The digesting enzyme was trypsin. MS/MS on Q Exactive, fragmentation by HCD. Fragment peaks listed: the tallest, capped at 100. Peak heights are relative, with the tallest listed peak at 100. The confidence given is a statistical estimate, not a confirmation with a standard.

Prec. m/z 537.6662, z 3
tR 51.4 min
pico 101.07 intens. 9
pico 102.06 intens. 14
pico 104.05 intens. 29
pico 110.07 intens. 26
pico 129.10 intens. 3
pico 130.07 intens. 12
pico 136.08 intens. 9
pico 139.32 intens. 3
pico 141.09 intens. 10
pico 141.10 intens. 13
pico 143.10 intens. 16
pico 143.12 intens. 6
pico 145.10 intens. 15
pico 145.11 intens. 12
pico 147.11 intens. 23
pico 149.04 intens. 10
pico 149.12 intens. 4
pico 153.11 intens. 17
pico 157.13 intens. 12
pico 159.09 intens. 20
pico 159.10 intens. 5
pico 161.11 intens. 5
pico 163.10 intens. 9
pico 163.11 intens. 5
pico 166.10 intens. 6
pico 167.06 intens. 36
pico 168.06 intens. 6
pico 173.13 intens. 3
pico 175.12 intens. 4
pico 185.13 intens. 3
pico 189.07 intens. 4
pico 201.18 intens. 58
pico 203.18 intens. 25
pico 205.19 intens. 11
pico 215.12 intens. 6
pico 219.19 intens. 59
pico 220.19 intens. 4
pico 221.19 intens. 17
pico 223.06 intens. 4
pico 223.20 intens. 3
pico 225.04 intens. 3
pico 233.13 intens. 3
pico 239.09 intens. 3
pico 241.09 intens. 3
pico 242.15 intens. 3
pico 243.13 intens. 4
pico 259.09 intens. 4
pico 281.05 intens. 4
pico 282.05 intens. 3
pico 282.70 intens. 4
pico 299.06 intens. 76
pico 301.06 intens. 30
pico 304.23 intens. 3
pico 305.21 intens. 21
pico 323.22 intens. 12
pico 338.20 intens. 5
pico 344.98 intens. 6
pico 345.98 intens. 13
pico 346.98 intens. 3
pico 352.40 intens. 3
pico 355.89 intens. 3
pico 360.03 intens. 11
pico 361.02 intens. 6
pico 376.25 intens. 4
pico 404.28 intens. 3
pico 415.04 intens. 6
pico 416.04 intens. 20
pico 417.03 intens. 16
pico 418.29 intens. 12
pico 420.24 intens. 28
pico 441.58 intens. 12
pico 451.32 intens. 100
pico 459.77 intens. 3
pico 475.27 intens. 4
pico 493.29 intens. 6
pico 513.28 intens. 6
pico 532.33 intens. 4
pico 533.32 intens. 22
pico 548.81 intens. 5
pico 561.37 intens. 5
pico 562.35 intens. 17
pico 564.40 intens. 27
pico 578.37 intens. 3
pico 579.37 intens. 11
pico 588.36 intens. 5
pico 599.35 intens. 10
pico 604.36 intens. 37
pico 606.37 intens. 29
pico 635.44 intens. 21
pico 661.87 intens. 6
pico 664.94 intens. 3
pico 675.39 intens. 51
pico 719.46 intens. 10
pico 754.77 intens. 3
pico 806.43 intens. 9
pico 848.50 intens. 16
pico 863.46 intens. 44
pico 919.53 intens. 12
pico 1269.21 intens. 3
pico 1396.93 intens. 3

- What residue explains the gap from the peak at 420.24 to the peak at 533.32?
  Observed difference: 113.08. Matching residue: leucine or isoleucine (L/I). Residue mass: 113.08.

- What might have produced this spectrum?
  (+304.21)-DLAAMGIALK(+304.21)
ID confidence: fairly high

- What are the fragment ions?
  451.32 y1
675.39 b4
863.46 b6
604.36 b3
104.05 imm(M)
420.24 b1
564.40 y2
533.32 b2
635.44 y3
305.21 intact tag
806.43 b5
282.70 y2++
242.15 int(GIA)